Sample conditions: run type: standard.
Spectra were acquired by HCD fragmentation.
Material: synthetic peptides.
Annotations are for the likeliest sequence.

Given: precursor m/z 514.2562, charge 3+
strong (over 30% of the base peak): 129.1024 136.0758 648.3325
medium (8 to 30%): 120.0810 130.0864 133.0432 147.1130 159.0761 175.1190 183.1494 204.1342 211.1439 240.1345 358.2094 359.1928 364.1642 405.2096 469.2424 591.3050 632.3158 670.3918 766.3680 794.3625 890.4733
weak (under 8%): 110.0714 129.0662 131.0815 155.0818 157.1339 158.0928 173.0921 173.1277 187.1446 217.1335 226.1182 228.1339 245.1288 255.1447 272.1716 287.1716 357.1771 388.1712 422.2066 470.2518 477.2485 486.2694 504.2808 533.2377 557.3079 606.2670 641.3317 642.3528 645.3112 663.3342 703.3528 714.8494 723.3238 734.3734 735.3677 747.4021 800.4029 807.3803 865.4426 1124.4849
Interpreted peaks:
y1: 175.1190
y3: 405.2096
y4: 504.2808
y5: 591.3050
y6: 648.3325
y7: 747.4021
y12^2+: 641.3317
y14^2+: 735.3677
b2: 129.0662
b7: 723.3238
b8: 794.3625
y1-NH3: 158.0928
y4-H2O: 486.2694
a8: 766.3680
internal AVG: 228.1339
imm Y: 136.0758
ID: AGMGRYSAVGSVTER
Match confidence: near certain, 99%
Mods: none
Formula: C63H105N21O22S
Theoretical neutral mass: 1539.7464 Da
Mass error: +0.3 ppm
Neutral mass: 1539.747 Da